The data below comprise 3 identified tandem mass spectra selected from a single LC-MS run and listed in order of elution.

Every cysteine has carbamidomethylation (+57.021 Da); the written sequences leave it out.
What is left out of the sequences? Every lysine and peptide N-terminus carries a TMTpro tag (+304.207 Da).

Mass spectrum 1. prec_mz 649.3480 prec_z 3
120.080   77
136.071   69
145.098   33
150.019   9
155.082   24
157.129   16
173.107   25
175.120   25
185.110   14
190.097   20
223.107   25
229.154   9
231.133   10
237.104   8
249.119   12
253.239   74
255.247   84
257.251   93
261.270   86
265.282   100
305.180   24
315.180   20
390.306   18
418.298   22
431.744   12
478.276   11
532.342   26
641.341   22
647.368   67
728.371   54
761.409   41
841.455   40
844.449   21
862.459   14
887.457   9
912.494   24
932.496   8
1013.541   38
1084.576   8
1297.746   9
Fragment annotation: y1 175.120, y4 478.276, y5 641.341, y6 728.371, y7 841.455, y8 912.494, y9 1013.541, y10 1084.576, b1 418.298, b2 532.342, b3 647.368, b4 761.409, b5 862.459, b5-H2O 844.449, a1 390.306, F immonium 120.080
Sequence: INDNTATALSYGVFR (prob. 99%)
Intensity explained: 39% | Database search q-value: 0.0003

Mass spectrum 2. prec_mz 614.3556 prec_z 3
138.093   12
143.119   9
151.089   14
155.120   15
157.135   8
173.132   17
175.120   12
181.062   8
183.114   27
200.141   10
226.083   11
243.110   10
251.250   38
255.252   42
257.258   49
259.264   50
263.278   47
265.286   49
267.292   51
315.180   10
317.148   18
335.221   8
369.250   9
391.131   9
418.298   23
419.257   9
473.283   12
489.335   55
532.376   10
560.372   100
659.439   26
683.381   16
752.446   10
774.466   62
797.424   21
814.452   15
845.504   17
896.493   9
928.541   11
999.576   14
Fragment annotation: y1 175.120, y4 473.283, y7 814.452, b1 418.298, b2 489.335, b3 560.372, b4 659.439, b5 774.466, b6 845.504, b7 928.541, y6-NH3 683.381, y7-NH3 797.424, y8-NH3 896.493, a3 532.376, internal T[-18.0106]V 183.114, internal NQ 243.110
Sequence: LAAVDAT[-18.0106]VNQVLANR (prob. 90%)
Intensity explained: 45% | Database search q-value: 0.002

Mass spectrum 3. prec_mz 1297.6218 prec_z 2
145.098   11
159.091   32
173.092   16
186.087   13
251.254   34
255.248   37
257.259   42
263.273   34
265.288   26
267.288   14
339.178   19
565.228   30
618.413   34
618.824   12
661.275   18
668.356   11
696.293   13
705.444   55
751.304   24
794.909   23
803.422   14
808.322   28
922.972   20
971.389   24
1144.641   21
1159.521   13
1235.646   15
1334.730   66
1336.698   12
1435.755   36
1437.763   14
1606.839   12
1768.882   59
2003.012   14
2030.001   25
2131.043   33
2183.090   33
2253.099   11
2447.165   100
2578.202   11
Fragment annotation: y5 565.228, y6 751.304, y7 808.322, y8 971.389, b3 618.413, b4 705.444, b8 1235.646, b10 1435.755, b15 2030.001, b16 2131.043, b19 2447.165, b13-H2O 1768.882, internal TA-CO 145.098, internal TA 173.092, internal AN 186.087, W immonium 159.091
Sequence: LVTSPCCIVTSTYGWTANME (prob. 99%)
Intensity explained: 51% | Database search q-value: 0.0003

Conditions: Taxonomy: Cricetulus griseus. Conditions of this sample: run type: fraction series; strain: CHO-K1 GS; material: cells; extract: tryptic peptides, high pH reversed-phase fraction; fraction: fraction 3. Digestion of the proteins employed trypsin. The instrument was timsTOF Pro.